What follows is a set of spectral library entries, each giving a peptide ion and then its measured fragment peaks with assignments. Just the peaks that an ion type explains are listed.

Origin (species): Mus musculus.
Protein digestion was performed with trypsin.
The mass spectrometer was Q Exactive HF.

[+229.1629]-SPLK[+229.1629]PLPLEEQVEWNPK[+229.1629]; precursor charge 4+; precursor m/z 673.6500
peak 101.072 66 imm. Q
peak 102.056 111 imm. E
peak 159.092 446 imm. W
peak 183.149 95 internal PL-28
peak 211.144 85 internal PL
peak 230.171 575 whole tag
peak 237.168 89 y2^2
peak 240.098 58 internal EQ-18
peak 241.082 55 internal EE-18
peak 258.109 46 internal EQ
peak 259.092 27 internal EE
peak 289.208 43 a1
peak 301.130 34 internal WN
peak 317.202 163 b1
peak 340.187 97 internal PLE
peak 376.276 448 y1
peak 386.261 30 a2
peak 442.803 445 b4^2
peak 455.317 30 y2-18
peak 469.231 60 internal PLEE
peak 473.329 999 y2
peak 491.332 40 b5^2
peak 499.345 38 a3
peak 527.340 36 b3
peak 547.872 672 b6^2
peak 568.404 52 internal PLK[+229.1629]
peak 569.361 26 y3-18
peak 570.344 37 y3-17
peak 587.373 153 y3
peak 596.398 47 b7^2
peak 597.291 57 internal PLEEQ
peak 652.940 230 b8^2
peak 717.462 335 b9^2
peak 773.452 86 y4
peak 778.541 41 internal PLK[+229.1629]PL
peak 781.983 247 b10^2
peak 846.013 227 b11^2
peak 884.599 130 b4
peak 895.551 32 b12^2
peak 902.487 41 y5
peak 1066.735 30 a6
peak 1094.736 74 b6
Match confidence: high

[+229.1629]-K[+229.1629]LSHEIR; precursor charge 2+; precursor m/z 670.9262
peak 110.072 182 imm. H
peak 112.088 47 imm. R-17
peak 158.093 73 y1-17
peak 175.119 810 y1
peak 230.170 811 whole tag
peak 271.177 58 y2-17
peak 288.203 999 y2
peak 354.142 41 internal SHE
peak 462.805 244 b4^2
peak 527.327 545 b5^2
peak 559.435 51 a1
peak 583.866 41 b6^2
peak 587.430 345 b1
peak 641.338 67 y5
peak 661.915 46 precursor-18^2
peak 662.415 176 precursor-17^2
peak 700.513 137 b2
peak 754.422 136 y6
peak 759.549 42 a3
peak 787.543 159 b3
peak 896.611 158 a4
peak 924.602 179 b4
peak 1025.652 159 a5
peak 1053.641 290 b5
Match confidence: high